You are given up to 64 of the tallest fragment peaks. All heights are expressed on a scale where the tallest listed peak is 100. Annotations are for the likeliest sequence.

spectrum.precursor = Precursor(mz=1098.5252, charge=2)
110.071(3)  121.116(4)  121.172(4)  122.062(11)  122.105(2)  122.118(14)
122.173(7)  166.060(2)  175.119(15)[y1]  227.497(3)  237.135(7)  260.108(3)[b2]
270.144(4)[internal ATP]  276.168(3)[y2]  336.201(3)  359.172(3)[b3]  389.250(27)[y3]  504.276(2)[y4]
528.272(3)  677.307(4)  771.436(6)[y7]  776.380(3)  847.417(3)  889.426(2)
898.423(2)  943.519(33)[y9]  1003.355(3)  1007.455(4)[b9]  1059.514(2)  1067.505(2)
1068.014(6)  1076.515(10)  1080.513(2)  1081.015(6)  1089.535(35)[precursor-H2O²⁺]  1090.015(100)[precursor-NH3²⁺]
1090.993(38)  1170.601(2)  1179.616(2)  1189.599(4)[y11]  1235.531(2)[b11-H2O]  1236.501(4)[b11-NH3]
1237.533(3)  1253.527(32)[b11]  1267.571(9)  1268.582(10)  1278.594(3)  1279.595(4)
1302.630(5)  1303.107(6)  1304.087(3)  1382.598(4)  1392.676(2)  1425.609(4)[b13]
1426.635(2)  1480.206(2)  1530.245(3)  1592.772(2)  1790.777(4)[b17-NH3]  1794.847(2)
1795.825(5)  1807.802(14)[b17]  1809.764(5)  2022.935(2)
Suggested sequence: QMVGQVNVEMDATPGIDLTR with a sodium ion in place of a proton (+21.982 Da) (unlocalised) (possible, 40%); else anything else (possible, 60%)

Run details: Sample origin: Bos taurus. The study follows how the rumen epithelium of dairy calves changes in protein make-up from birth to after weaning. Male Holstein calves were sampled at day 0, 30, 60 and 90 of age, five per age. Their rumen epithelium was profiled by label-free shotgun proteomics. Recorded for this sample: strain: Holstein; material: rumen epithelium. Digestion was done with trypsin. The spectra come from Q Exactive HF, and fragmentation was by HCD.